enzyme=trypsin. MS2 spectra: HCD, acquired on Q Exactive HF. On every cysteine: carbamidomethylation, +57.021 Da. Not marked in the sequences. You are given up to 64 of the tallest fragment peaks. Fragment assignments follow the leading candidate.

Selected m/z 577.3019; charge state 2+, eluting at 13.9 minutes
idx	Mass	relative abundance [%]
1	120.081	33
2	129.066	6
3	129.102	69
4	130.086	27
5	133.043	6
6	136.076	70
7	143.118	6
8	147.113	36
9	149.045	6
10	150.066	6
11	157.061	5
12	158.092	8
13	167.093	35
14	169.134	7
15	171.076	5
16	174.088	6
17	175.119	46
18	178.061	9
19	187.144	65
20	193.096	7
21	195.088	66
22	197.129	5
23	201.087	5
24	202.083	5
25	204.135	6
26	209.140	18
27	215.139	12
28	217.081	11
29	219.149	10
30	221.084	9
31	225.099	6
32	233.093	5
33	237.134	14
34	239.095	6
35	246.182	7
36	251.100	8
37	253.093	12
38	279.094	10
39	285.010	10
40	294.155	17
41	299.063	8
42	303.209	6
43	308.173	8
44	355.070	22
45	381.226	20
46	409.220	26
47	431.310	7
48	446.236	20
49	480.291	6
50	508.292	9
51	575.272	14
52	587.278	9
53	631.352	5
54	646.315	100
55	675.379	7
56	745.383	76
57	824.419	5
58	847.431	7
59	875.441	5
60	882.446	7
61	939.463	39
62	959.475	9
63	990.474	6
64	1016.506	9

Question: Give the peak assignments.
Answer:
y1-NH3: 158.09
y1: 175.12
a2: 187.14
b2-H2O: 197.13
b2: 215.14
int GHV: 294.16
int LGH: 308.17
a4: 381.23
b4: 409.22
y4: 446.24
a5: 480.29
b5: 508.29
y5: 575.27
y6: 646.32
y7: 745.38
y8: 882.45
y9: 939.46

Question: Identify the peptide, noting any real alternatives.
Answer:
- TLGHVAEAAER: 99%

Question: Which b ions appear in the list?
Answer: b2, b4 and b5.

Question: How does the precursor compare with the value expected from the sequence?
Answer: The mass error is +0.4 ppm, as the calculated m/z is 577.3016.

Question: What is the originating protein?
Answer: Arylacetamide deacetylase (AADAC, A0A8V0X9N3), residues 42 to 52.

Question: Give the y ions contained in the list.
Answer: y1, y4, y5, y6, y7, y8 and y9.